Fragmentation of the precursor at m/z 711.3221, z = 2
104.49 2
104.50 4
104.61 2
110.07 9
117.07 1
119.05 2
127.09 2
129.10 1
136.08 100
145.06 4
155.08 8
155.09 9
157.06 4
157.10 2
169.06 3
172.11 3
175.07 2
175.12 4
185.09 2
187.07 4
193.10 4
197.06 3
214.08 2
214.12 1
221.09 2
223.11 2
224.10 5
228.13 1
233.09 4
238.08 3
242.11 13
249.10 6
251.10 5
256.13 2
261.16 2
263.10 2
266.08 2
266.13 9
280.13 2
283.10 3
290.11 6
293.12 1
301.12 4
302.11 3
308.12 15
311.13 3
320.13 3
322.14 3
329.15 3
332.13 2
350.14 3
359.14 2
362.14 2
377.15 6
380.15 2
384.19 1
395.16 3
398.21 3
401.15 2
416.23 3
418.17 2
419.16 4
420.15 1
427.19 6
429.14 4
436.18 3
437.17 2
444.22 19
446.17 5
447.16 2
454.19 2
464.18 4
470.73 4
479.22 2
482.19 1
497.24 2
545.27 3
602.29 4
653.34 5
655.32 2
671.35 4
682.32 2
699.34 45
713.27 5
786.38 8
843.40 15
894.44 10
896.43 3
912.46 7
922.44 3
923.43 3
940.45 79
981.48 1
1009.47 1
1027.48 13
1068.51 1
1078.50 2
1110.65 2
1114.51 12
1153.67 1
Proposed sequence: SGYSSPGSPGTPGS(+27.99)R
Chance of being right: 80%
Alternatives: none
Fragment ions:
117.07 a2
127.09 int. PG-CO
136.08 immonium Y
145.06 b2
155.08 int. PG
157.06 int. SS-H2O
157.10 int. SP-CO
175.07 int. SS
175.12 y1
185.09 int. SP
193.10 int. GY-CO
221.09 int. GY
223.11 int. YS-CO
224.10 int. SPG-H2O
233.09 int. YS-H2O
242.11 int. SPG
251.10 int. YS
256.13 int. PGT
280.13 a3
290.11 b3-H2O
308.12 b3
329.15 int. SSPG
377.15 b4-H2O
395.16 b4
427.19 y4-NH3
444.22 y4
454.19 a5
464.18 b5-H2O
470.73 y10++
482.19 b5
497.24 int. PGSPGT
545.27 y5
602.29 y6
682.32 y7-NH3
699.34 y7
786.38 y8
843.40 y9
922.44 y10-H2O
923.43 y10-NH3
940.45 y10
1009.47 y11-H2O
1027.48 y11
1114.51 y12

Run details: Material from Homo sapiens was analysed. Experimental condition: material: postmortem brain; clinical group: dementia with Lewy bodies; treatment: pull-down with T18 anti-misfolded tau antibody. Proteins were subjected to digestion with trypsin. Fragmentation by HCD; spectra measured on Q Exactive.